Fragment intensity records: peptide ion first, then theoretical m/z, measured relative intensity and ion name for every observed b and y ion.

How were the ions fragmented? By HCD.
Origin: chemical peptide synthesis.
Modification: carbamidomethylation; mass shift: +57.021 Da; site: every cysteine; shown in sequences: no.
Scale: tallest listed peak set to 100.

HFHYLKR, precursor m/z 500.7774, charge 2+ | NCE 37
175.119 (38) = y1
285.135 (66) = b2
303.214 (5) = y2
358.714 (19) = y5++
416.298 (11) = y3
422.194 (3) = b3
432.248 (7) = y6++
579.361 (41) = y4
585.257 (2) = b4
698.341 (1) = b5
716.420 (100) = y5
863.489 (51) = y6

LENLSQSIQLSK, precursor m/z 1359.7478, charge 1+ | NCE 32
234.145 (16) = y2
243.134 (14) = b2
347.229 (25) = y3
357.177 (72) = b3
470.261 (38) = b4
475.287 (86) = y4
557.293 (27) = b5
588.372 (51) = y5
675.404 (100) = y6
685.352 (20) = b6
772.384 (61) = b7
803.462 (31) = y7
885.468 (29) = b8
890.494 (57) = y8
1003.578 (17) = y9
1013.526 (40) = b9
1117.621 (21) = y10
1126.610 (23) = b10

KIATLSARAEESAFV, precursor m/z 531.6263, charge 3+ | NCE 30
118.086 (45) = y1
242.186 (4) = b2
265.155 (36) = y2
313.223 (2) = b3
521.306 (3) = b10++
527.355 (3) = b5
585.828 (8) = b11++
629.344 (45) = b12++
664.862 (100) = b13++
738.396 (25) = b14++
1257.680 (2) = b12
1328.717 (8) = b13

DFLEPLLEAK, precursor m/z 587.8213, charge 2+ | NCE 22
147.113 (1) = y1
218.150 (4) = y2
263.103 (70) = b2
335.710 (5) = y6++
347.193 (4) = y3
376.187 (39) = b3
400.232 (1) = y7++
456.774 (12) = y8++
460.277 (2) = y4
505.229 (27) = b4
530.308 (2) = y9++
573.361 (1) = y5
602.282 (1) = b5
670.413 (100) = y6
715.366 (1) = b6
799.456 (47) = y7
828.450 (2) = b7
912.540 (44) = y8
957.493 (1) = b8
1028.530 (1) = b9